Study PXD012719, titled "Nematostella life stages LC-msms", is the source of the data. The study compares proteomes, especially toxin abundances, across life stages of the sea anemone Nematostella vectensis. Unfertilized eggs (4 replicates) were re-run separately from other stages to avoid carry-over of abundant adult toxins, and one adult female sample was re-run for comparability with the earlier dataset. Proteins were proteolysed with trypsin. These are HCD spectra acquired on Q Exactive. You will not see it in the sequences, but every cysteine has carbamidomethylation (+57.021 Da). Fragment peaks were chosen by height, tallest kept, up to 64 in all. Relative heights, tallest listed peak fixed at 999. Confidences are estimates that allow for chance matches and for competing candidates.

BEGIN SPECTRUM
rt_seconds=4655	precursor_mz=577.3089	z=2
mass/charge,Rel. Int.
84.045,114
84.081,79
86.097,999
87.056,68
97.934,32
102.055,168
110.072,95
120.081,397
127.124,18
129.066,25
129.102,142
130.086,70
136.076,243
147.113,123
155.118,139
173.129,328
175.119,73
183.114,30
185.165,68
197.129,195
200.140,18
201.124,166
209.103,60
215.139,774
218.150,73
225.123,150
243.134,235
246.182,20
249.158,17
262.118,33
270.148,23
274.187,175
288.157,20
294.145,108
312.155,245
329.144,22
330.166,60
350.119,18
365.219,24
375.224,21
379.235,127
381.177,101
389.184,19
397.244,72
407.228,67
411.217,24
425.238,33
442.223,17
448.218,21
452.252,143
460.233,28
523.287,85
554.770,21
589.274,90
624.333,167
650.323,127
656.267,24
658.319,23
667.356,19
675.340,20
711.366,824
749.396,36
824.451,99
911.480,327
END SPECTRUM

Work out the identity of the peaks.
147.113 is y(1); 218.150 is y(2); 365.219 is y(3); 452.252 is y(4); 523.287 is y(5); 624.333 is y(6); 711.366 is y(7); 824.451 is y(8); 911.480 is y(9); 243.134 is b(2); 330.166 is b(3); 129.102 is y(1)-H2O; 130.086 is y(1)-NH3; 200.140 is y(2)-H2O; 201.124 is y(2)-NH3; 225.123 is b(2)-H2O; 312.155 is b(3)-H2O; 425.238 is b(4)-H2O; 102.055 is a(1); 215.139 is a(2); 288.157 is int(SIS); 84.045 is Imm-E-H2O; 84.081 is Imm-K-NH3; 86.097 is Imm-L/I; 120.081 is Imm-F

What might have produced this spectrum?
ELSISTASFAK (secure, 99%)

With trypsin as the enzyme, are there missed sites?
Zero.

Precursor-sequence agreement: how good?
A theoretical m/z of 577.3086 puts the error at +0.5 ppm.